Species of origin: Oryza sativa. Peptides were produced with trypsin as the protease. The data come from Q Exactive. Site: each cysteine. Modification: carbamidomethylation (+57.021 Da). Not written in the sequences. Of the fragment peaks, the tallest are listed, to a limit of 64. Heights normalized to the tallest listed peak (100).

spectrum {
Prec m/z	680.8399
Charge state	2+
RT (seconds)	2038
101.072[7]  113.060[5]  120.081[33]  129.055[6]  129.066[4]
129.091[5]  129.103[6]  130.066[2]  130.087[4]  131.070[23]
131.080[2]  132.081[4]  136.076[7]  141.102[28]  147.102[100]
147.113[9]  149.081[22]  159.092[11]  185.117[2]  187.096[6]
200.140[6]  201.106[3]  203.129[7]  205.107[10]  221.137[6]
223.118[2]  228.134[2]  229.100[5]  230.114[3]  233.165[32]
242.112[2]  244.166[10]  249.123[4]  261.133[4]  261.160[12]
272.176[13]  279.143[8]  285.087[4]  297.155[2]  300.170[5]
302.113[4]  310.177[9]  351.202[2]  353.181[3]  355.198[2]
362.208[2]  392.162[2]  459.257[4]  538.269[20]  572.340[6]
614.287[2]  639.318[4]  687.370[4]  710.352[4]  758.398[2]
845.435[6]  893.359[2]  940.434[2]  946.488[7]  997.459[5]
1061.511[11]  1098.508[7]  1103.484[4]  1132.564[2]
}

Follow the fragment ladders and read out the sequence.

The precursor at m/z 680.8399 with charge 2+ has a neutral mass of 1359.665 Da.

The y-ion series, read from the C-terminus, with a start of 19.018 (water plus a proton):
y1 147.113: +128.095 = K
y2 244.166: +97.053 = P
y4 459.257: +215.091 = a gap that could be N + T, or Q + S
y5 572.340: +113.083 = L/I
y6 687.370: +115.030 = D
y7 758.398: +71.028 = A
y8 845.435: +87.037 = S
y9 946.488: +101.053 = T
y10 1061.511: +115.023 = D
Going from the last y ion to the whole peptide (MH+): 299.16 = a gap that could be L/I + W

Reading, N- to C-terminus: <gap 299.16>DTSADL<gap 215.091>PK (unresolved stretches are given as masses). L = Leu or Ile.

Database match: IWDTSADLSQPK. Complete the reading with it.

Gap 299.16 -> IW (299.163)
Gap 215.091 -> SQ (215.091)
The peptide's calculated mass is 1359.667 Da.

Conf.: almost certain
Identified fragments:
* 147.113 = y1
* 244.166 = y2
* 459.257 = y4
* 572.340 = y5
* 687.370 = y6
* 758.398 = y7
* 845.435 = y8
* 946.488 = y9
* 1061.511 = y10
* 300.170 = b2
* 129.103 = y1-H2O
* 130.087 = y1-NH3
* 355.198 = y3-NH3
* 272.176 = a2
* 101.072 = Q immonium
* 159.092 = W immonium